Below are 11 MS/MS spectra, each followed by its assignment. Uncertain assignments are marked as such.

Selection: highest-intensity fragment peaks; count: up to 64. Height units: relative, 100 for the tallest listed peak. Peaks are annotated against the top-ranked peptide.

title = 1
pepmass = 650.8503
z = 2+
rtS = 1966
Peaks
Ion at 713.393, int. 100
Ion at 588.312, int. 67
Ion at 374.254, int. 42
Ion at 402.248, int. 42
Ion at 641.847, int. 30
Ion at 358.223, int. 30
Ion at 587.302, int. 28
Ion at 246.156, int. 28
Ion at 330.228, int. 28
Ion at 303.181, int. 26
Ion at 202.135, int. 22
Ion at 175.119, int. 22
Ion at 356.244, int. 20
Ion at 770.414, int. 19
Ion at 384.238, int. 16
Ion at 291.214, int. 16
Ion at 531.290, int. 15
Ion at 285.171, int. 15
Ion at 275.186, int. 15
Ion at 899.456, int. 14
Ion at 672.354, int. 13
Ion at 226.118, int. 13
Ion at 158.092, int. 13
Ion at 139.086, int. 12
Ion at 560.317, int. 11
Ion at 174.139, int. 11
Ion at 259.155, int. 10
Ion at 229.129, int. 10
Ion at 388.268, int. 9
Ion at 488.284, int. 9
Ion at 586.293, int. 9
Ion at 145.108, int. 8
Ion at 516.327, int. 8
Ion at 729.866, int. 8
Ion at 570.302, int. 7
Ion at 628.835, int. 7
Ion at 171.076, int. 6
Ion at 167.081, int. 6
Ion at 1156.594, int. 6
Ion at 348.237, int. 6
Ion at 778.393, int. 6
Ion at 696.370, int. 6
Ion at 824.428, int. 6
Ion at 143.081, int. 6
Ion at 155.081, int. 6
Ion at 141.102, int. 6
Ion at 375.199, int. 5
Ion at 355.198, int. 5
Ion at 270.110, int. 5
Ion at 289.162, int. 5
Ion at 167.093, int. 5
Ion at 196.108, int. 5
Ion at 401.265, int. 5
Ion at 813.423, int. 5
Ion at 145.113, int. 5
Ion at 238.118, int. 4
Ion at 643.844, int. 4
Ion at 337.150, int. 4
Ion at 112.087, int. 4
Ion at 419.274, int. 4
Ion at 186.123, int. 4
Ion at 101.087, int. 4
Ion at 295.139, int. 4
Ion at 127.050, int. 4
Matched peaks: 112.087 [immonium R-NH3] | 158.092 [y1-NH3] | 174.139 [a1] | 175.119 [y1] | 226.118 [internal PQ] | 229.129 [y2-NH3] | 246.156 [y2] | 275.186 [a2] | 285.171 [b2-H2O] | 303.181 [b2] | 374.254 [a3] | 375.199 [y3] | 384.238 [b3-H2O] | 402.248 [b3] | 488.284 [y4] | 560.317 [a4] | 570.302 [b4-H2O] | 588.312 [b4] | 641.847 [precursor-H2O++] | 696.370 [y6-NH3] | 713.393 [y6] | 813.423 [b6] | 899.456 [y7]
Call: (+144.10)-GTVE(+57.02)PQLEAR
Assignment confidence: more likely than not
Lower-ranked matches: none

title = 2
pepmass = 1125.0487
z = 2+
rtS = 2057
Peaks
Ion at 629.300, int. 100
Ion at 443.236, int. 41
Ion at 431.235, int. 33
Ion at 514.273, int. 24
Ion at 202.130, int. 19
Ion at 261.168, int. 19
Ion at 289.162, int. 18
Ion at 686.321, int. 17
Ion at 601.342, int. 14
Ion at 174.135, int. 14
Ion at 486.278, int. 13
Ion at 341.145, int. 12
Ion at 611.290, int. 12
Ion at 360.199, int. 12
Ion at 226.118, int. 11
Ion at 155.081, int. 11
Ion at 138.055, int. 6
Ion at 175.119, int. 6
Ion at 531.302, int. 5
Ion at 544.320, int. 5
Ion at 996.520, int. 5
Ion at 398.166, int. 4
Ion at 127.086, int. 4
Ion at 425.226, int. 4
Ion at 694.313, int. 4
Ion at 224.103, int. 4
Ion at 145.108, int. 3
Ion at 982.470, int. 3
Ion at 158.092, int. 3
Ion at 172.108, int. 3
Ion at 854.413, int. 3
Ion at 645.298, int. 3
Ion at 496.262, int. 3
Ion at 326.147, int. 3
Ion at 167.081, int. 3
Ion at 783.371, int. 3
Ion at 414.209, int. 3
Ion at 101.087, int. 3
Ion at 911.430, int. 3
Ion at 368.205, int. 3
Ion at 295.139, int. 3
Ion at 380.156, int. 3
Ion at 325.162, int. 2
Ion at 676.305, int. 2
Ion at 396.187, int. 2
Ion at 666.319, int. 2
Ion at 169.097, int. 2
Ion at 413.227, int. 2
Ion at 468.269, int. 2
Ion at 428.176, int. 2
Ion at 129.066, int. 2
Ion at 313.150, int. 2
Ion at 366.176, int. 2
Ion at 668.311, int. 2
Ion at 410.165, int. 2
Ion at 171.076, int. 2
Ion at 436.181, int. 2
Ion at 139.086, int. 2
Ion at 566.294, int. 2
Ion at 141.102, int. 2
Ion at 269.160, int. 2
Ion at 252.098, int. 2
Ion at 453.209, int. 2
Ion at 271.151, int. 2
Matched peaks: 127.086 [internal PG-CO] | 129.066 [internal GA] | 141.102 [internal PA-CO] | 145.108 [cleaved tag] | 155.081 [internal PG] | 158.092 [y1-NH3] | 169.097 [internal PA] | 171.076 [internal P(+15.99)G] | 174.135 [a1] | 175.119 [y1] | 202.130 [b1] | 226.118 [internal PQ] | 261.168 [a2] | 271.151 [b2-H2O] | 289.162 [b2] | 313.150 [internal SPGA] | 341.145 [internal PGAD] | 360.199 [y3] | 368.205 [b3-H2O] | 396.187 [internal P(+15.99)GPQ] | 398.166 [internal PGADG] | 413.227 [y4-H2O] | 414.209 [y4-NH3] | 425.226 [b4-H2O] | 431.235 [y4] | 443.236 [b4] | 453.209 [internal P(+15.99)GPQG] | 486.278 [a5] | 496.262 [b5-H2O] | 514.273 [b5] | 544.320 [y5] | 566.294 [internal P(+15.99)GPQGI] | 601.342 [y6] | 611.290 [b6-H2O] | 629.300 [b6] | 668.311 [b7-H2O] | 686.321 [b7] | 783.371 [b8] | 854.413 [b9] | 911.430 [b10] | 982.470 [b11] | 996.520 [y10]
Call: (+144.10)-GSPGADGPAGAP(+15.99)GTP(+15.99)GPQGIAGQR
Assignment confidence: more likely than not
Lower-ranked matches: none

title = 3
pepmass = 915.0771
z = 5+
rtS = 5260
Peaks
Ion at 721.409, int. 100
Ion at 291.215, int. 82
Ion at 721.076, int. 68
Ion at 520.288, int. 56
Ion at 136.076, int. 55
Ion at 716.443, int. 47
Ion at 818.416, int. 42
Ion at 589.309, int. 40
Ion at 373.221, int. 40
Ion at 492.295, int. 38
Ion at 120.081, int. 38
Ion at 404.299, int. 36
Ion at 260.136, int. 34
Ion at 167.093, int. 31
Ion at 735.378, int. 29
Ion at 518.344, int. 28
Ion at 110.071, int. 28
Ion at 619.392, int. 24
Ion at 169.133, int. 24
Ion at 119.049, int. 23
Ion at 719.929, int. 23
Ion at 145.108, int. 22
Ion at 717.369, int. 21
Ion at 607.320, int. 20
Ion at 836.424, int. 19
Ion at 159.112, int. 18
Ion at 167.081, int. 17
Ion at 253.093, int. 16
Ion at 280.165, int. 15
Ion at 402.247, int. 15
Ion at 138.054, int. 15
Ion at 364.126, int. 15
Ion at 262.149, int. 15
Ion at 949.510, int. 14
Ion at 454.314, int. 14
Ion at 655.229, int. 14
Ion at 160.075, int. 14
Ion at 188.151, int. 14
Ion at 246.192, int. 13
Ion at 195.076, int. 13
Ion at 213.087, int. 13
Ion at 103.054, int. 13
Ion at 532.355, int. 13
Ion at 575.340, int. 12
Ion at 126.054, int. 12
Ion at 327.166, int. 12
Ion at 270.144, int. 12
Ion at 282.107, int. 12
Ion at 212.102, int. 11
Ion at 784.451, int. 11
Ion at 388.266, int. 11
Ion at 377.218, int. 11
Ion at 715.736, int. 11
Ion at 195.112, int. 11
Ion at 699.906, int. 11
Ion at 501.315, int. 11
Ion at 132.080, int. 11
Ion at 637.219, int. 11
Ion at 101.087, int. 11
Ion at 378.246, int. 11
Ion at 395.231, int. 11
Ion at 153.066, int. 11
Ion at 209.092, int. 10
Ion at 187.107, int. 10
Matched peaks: 110.071 [immonium H] | 120.081 [immonium F] | 136.076 [immonium Y] | 145.108 [cleaved tag] | 159.112 [internal VS-CO] | 187.107 [internal VS] | 195.112 [internal PP] | 253.093 [internal HD] | 260.136 [b1] | 270.144 [internal APT] | 291.215 [y1] | 373.221 [b2] | 395.231 [internal PPVT] | 404.299 [y2] | 501.315 [y3-NH3] | 518.344 [y3] | 520.288 [b3] | 589.309 [b4-H2O] | 607.320 [b4] | 619.392 [y4] | 716.443 [y5] | 717.369 [b5-H2O] | 719.929 [y12++] | 721.076 [y19+++] | 721.409 [y19+++ M+1] | 735.378 [b5] | 784.451 [y13++] | 818.416 [b6-H2O] | 836.424 [b6] | 949.510 [b7]
Call: (+144.10)-DLFSQTLYTVSVSAVHDEGESPPVTAQETTRPVPAPTNLK(+144.10) as its M+1 isotope
Assignment confidence: highly likely
Lower-ranked matches: none
Share of listed intensity explained: 66%; Bonds covered: 15 of 39; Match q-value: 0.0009

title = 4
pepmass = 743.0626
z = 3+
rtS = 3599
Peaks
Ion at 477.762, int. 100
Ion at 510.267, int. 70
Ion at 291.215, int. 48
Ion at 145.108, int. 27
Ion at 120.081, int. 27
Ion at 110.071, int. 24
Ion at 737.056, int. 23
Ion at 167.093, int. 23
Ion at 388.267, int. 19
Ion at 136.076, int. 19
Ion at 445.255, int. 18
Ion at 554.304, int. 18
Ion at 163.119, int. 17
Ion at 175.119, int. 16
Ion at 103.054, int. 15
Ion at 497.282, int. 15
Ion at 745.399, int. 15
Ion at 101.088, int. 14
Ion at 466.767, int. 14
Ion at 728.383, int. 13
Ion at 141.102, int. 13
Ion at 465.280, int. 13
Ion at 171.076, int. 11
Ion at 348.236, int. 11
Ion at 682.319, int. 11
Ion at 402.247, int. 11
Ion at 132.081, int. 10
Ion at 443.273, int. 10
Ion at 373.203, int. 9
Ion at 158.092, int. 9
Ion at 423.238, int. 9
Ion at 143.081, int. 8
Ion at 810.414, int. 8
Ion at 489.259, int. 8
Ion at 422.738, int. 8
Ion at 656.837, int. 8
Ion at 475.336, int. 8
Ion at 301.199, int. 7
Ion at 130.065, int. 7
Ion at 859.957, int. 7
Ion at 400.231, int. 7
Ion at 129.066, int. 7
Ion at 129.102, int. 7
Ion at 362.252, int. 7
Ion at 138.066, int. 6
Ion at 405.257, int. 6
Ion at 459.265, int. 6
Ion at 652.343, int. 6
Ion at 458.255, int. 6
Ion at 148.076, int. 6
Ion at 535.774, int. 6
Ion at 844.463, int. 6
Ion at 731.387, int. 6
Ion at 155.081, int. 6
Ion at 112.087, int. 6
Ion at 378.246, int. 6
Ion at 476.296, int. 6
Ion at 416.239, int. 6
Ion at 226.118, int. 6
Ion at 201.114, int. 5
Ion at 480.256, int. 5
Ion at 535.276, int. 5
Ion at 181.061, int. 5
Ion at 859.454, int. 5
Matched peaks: 112.087 [immonium R-NH3] | 120.081 [immonium F] | 145.108 [cleaved tag] | 158.092 [y1-NH3] | 175.119 [y1] | 373.203 [b5++] | 416.239 [b2] | 422.738 [b6++] | 423.238 [y3] | 445.255 [internal DK(+144.10)G] | 458.255 [b7++] | 477.762 [y7++] | 510.267 [y4] | 535.276 [y8++] | 535.774 [y8++ M+1] | 682.319 [y6] | 737.056 [precursor-NH3+++] | 745.399 [b5] | 844.463 [b6]
Call: (+144.10)-RDTVEVALEDK(+144.10)GDSTFR as its M+1 isotope
Assignment confidence: almost certain
Lower-ranked matches: none
Share of listed intensity explained: 44%; Bonds covered: 10 of 16; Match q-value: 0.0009

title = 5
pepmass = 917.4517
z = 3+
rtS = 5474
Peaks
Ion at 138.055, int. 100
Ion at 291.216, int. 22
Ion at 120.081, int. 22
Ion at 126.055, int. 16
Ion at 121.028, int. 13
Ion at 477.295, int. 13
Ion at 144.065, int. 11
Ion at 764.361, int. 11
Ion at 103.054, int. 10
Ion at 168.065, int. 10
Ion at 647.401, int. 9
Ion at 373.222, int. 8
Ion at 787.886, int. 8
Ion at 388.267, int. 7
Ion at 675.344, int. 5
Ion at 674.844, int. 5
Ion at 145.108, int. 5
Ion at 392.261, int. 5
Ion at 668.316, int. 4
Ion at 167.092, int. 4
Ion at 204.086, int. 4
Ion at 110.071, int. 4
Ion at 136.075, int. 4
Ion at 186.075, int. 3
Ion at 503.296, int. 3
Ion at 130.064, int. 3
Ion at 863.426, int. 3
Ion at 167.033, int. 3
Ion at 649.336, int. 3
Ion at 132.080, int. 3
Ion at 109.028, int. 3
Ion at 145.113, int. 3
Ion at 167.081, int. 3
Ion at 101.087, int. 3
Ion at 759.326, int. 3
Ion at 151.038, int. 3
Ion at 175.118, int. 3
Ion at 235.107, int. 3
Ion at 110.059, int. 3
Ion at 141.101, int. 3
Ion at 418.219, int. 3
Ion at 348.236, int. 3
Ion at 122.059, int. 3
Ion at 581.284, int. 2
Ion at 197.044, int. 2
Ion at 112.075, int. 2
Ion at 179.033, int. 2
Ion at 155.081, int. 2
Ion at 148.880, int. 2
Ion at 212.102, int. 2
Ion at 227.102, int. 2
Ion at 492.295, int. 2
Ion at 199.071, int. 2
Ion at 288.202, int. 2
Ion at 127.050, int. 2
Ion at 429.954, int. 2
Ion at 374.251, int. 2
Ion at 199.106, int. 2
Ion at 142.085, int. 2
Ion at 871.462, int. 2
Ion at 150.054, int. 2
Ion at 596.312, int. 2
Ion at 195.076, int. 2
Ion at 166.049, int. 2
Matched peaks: 110.071 [immonium H] | 120.081 [immonium F] | 145.108 [cleaved tag] | 291.216 [y1] | 373.222 [b2] | 477.295 [y2] | 492.295 [a3] | 647.401 [y4] | 649.336 [b4] | 674.844 [y10++] | 675.344 [y10++ M+1] | 764.361 [b5] | 787.886 [y12++] | 863.426 [b6]
Call: (+144.10)-IDFEDVIAEPEGTH(+57.02)SFDGIWK(+144.10)
Assignment confidence: less likely
Lower-ranked matches: none

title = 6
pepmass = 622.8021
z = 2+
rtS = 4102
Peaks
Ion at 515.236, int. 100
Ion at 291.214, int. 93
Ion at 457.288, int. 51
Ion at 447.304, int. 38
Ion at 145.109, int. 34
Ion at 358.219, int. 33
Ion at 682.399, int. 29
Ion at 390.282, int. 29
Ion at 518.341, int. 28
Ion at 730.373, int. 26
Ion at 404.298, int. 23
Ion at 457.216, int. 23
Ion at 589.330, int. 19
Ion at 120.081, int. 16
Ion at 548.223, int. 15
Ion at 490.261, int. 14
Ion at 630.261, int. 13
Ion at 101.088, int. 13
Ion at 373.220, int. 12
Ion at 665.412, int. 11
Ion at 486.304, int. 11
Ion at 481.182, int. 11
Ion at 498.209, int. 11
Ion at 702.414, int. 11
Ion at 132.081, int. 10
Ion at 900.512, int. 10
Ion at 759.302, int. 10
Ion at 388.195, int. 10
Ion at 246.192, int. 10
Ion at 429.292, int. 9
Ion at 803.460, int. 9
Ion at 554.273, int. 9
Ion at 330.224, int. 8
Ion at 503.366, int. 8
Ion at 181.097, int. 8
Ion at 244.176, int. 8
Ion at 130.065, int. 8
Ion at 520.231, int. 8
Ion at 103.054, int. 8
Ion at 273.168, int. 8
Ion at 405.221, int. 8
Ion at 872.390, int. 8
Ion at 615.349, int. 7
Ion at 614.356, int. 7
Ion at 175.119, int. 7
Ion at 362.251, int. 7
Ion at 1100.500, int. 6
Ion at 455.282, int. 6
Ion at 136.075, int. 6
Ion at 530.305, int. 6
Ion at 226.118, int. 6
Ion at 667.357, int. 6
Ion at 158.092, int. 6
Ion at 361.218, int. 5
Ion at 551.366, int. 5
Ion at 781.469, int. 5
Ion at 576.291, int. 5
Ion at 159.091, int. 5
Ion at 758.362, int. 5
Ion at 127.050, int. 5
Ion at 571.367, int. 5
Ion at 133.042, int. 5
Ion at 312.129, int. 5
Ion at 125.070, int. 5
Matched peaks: 145.109 [cleaved tag] | 158.092 [y1-NH3] | 159.091 [immonium W] | 175.119 [y1] | 244.176 [b1] | 312.129 [y3-NH3] | 373.220 [b2] | 486.304 [b3] | 498.209 [y4-NH3] | 515.236 [y4] | 615.349 [b4] | 630.261 [y5] | 730.373 [b5] | 759.302 [y6] | 872.390 [y7]
Call: (+144.10)-VELEDWN(-17.03)GR
Assignment confidence: more likely than not
Lower-ranked matches: none

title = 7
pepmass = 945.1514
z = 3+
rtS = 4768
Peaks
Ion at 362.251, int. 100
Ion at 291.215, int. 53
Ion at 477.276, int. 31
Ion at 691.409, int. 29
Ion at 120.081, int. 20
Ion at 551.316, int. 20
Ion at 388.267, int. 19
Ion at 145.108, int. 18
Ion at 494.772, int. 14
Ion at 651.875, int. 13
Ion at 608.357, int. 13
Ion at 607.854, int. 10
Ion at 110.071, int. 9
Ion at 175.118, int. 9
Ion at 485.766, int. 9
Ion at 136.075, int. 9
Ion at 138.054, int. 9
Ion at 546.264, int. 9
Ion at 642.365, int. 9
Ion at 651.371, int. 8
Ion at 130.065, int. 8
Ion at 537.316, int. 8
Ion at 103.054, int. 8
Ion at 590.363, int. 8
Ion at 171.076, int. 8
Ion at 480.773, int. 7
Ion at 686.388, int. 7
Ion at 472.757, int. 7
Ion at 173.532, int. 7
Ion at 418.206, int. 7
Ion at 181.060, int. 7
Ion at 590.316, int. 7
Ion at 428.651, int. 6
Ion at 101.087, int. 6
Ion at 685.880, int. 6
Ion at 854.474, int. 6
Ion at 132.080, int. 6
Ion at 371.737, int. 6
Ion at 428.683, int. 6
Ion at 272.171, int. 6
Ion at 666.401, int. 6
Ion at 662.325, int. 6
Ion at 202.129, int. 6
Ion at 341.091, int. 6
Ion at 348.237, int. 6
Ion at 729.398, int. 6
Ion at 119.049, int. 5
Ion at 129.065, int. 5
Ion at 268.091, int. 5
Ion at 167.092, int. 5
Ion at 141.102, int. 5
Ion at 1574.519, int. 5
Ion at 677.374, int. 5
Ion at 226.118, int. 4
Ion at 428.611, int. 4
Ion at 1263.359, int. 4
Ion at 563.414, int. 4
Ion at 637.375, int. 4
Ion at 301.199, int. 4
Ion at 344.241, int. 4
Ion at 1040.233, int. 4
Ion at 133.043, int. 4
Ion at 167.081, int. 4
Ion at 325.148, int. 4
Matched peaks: 133.043 [immonium C(cam)] | 136.075 [immonium Y] | 145.108 [cleaved tag] | 202.129 [b1] | 291.215 [y1] | 344.241 [y2-H2O] | 362.251 [y2] | 477.276 [y3] | 485.766 [b8-H2O++] | 494.772 [b8++] | 551.316 [b9++] | 590.316 [b4] | 590.363 [y4] | 607.854 [b10++] | 608.357 [b10++ M+1] | 642.365 [b11-H2O++] | 651.371 [b11++] | 651.875 [b11++ M+1] | 685.880 [b12-H2O++] | 686.388 [b12-H2O++ M+1] | 691.409 [y5] | 729.398 [b13-H2O++] | 854.474 [y6]
Call: (+144.10)-GMTRPLSTLISSSQSC(+57.02)QYTLDAK(+144.10) as its M+1 isotope
Assignment confidence: highly likely
Lower-ranked matches: (+144.10)-GMTRPLSTLISSSQ(+0.98)SC(+57.02)QYTLDAK(+144.10) (less likely); (+144.10)-GMTRPLSTLISSSQSC(+57.02)Q(+0.98)YTLDAK(+144.10) (less likely)
Share of listed intensity explained: 59%; Bonds covered: 12 of 22; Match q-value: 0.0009

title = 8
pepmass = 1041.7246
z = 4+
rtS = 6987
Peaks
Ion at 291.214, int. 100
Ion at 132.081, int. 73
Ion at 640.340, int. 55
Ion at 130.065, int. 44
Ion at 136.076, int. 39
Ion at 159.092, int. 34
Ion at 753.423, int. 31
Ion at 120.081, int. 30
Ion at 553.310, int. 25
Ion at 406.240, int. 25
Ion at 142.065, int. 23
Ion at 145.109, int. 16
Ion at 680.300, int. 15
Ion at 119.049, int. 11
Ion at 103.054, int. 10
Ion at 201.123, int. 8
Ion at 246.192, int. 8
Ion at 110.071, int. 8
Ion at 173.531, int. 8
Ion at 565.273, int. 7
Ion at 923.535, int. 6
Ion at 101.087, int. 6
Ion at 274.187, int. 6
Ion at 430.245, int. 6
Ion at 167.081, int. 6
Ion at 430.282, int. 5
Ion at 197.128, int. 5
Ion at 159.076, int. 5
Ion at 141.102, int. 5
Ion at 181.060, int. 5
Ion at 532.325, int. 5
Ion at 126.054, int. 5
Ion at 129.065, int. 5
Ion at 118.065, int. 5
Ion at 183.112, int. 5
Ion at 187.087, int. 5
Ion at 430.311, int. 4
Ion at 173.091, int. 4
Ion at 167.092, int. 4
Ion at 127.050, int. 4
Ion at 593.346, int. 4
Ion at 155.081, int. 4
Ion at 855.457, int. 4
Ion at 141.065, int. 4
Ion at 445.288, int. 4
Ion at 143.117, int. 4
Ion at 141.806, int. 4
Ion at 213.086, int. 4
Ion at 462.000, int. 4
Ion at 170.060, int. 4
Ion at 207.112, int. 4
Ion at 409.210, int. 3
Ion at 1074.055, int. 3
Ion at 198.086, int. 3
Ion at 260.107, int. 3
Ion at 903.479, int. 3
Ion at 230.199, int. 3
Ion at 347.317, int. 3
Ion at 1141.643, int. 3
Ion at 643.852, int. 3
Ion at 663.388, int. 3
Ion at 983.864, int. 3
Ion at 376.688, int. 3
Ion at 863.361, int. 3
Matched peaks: 110.071 [immonium H] | 120.081 [immonium F] | 129.065 [internal AG] | 136.076 [immonium Y] | 141.065 [internal SA-H2O] | 145.109 [cleaved tag] | 155.081 [internal AT-H2O] | 159.076 [internal SA] | 159.092 [immonium W] | 173.091 [internal AT] | 183.112 [internal LS-H2O] | 201.123 [internal LS] | 274.187 [y1-NH3] | 291.214 [y1] | 406.240 [y2] | 553.310 [y3] | 565.273 [b3] | 640.340 [y4] | 680.300 [b4] | 753.423 [y5] | 923.535 [y7]
Call: (+144.10)-YQEDTC(+57.02)YGDAGSAFAVHDLEEDTWYATGILSFDK(+144.10) as its M+1 isotope
Assignment confidence: about even
Lower-ranked matches: none

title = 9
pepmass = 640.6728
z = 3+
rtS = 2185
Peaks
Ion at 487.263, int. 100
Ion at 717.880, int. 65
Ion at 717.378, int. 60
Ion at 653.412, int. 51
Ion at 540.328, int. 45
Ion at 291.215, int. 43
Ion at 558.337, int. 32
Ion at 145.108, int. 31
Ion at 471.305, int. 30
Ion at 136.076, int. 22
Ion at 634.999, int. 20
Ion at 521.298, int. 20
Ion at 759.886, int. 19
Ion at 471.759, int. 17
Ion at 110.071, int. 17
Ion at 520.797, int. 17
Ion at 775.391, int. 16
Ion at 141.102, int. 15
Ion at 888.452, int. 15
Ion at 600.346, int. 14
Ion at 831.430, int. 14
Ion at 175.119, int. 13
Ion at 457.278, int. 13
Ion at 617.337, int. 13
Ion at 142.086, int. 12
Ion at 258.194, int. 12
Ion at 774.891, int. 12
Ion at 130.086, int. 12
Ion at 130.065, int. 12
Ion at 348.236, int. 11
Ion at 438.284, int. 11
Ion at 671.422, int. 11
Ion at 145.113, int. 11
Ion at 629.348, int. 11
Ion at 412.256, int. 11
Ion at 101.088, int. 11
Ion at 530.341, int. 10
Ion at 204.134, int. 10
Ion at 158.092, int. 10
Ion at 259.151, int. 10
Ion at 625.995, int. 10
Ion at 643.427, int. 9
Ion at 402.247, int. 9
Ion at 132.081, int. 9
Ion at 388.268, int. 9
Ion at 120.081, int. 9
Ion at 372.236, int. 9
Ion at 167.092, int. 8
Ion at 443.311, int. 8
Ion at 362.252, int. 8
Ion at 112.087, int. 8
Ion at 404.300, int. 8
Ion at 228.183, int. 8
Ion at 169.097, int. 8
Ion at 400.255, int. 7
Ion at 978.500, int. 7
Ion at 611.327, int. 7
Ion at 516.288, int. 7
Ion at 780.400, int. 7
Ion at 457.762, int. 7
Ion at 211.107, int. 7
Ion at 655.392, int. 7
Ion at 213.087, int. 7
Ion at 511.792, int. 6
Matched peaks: 112.087 [immonium R-NH3] | 136.076 [immonium Y] | 145.108 [cleaved tag] | 158.092 [y1-NH3] | 175.119 [y1] | 259.151 [b1] | 372.236 [b2] | 402.247 [y3] | 471.759 [b6++] | 487.263 [b3] | 516.288 [y4] | 600.346 [b4] | 617.337 [y5] | 634.999 [precursor-NH3+++] | 717.378 [y11++] | 717.880 [y11++ M+1] | 759.886 [b11++] | 774.891 [y12++] | 775.391 [y12++ M+1] | 780.400 [y6] | 831.430 [y13++] | 978.500 [y8]
Call: (+144.10)-NLDIE(+57.02)RPTYTNLNR
Assignment confidence: more likely than not
Lower-ranked matches: none

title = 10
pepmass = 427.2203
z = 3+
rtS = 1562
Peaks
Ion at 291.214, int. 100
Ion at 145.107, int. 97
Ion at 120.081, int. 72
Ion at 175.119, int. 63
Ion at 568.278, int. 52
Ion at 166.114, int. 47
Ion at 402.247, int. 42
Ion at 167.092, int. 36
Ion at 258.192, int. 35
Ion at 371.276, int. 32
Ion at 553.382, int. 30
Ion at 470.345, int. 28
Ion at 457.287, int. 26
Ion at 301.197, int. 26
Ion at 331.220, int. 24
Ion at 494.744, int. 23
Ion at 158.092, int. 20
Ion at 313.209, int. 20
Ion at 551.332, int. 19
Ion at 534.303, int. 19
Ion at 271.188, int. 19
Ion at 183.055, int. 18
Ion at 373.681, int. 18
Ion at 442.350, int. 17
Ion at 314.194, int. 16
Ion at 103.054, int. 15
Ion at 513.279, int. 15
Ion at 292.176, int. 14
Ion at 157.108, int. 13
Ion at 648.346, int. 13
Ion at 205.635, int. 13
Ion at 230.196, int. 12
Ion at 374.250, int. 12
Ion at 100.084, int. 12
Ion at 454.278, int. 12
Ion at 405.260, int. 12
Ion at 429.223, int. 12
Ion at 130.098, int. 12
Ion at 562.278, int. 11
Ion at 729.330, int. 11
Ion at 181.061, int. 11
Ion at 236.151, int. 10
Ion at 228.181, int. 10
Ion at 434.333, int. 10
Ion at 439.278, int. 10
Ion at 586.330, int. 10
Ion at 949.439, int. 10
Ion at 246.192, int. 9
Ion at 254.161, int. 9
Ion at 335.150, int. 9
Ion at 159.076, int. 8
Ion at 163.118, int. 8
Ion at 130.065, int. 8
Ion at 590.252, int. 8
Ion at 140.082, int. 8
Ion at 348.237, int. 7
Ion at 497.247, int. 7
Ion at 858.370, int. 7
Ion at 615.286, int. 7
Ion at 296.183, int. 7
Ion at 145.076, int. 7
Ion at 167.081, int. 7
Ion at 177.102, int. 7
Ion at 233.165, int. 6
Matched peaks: 120.081 [immonium F] | 157.108 [y1-H2O] | 158.092 [y1-NH3] | 166.114 [y2++] | 175.119 [y1] | 292.176 [b1] | 313.209 [y2-H2O] | 314.194 [y2-NH3] | 331.220 [y2] | 373.681 [y5++] | 405.260 [b2] | 429.223 [y3-NH3] | 494.744 [y7++] | 534.303 [b3] | 615.286 [y4-NH3] | 648.346 [b4] | 729.330 [y5-NH3] | 858.370 [y6-NH3] | 949.439 [b6]
Call: (+144.10)-FLENE(+57.02)DRR
Assignment confidence: more likely than not
Lower-ranked matches: none

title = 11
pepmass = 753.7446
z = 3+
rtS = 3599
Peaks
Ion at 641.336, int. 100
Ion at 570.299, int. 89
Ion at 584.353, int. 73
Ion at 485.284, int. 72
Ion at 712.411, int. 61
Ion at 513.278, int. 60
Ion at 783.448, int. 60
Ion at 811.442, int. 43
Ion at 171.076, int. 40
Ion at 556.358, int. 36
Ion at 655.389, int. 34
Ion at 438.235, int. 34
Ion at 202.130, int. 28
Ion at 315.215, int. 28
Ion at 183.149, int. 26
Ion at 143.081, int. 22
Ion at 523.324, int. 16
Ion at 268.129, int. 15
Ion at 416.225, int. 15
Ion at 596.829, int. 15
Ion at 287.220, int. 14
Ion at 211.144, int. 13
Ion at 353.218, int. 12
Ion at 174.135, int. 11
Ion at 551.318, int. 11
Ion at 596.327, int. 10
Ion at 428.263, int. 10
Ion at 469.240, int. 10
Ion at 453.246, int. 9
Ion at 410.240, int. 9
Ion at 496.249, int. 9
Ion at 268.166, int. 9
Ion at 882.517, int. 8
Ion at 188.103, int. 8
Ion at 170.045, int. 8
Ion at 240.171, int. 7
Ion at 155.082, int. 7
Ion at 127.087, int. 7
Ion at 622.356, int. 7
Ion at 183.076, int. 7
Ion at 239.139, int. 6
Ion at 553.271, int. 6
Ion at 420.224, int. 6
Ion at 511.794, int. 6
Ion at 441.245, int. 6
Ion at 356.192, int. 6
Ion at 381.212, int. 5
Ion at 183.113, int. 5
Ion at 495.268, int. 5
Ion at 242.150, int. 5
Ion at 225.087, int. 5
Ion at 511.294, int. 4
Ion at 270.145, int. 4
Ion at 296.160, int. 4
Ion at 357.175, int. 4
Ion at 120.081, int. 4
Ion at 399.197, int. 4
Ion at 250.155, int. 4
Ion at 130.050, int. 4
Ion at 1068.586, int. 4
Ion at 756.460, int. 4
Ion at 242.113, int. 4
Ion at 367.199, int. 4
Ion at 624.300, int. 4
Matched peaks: 127.087 [internal GP-CO] | 143.081 [internal P(+15.99)G-CO] | 155.082 [internal GP] | 171.076 [internal P(+15.99)G] | 174.135 [a1] | 183.149 [internal PL-CO] | 202.130 [b1] | 211.144 [internal PL] | 242.113 [internal P(+15.99)GA] | 242.150 [internal GIA] | 268.129 [internal P(+15.99)GP] | 268.166 [internal GPL] | 270.145 [internal P(+15.99)GV] | 287.220 [a2] | 315.215 [b2] | 357.175 [internal AVGE] | 381.212 [internal P(+15.99)GPL] | 399.197 [y4-NH3] | 416.225 [y4] | 428.263 [b3] | 438.235 [internal P(+15.99)GPLG] | 469.240 [internal P(+15.99)GVAGA] | 485.284 [b4] | 496.249 [y5-NH3] | 511.294 [y11++] | 513.278 [y5] | 551.318 [internal P(+15.99)GPLGI] | 553.271 [y6-NH3] | 556.358 [a5] | 570.299 [y6] | 584.353 [b5] | 596.327 [y13++] | 596.829 [y13++ M+1] | 641.336 [y7] | 655.389 [b6] | 712.411 [b7] | 783.448 [b8] | 811.442 [y9] | 882.517 [b9] | 1068.586 [b11]
Call: (+144.10)-GLP(+15.99)GVAGAVGEP(+15.99)GPLGIAGPP(+15.99)GAR
Assignment confidence: more likely than not
Lower-ranked matches: none

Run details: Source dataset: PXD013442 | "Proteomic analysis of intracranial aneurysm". This sample is of Homo sapiens origin. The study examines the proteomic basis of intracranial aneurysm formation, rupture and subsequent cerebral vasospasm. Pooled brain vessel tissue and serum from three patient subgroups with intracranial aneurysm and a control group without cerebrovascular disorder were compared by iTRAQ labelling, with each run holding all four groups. Experimental condition: material: brain vessel tissue; groups in itraq mix: control and three intracranial aneurysm subgroups (pooled). Cleavage enzyme: trypsin. These are HCD spectra acquired on LTQ Orbitrap.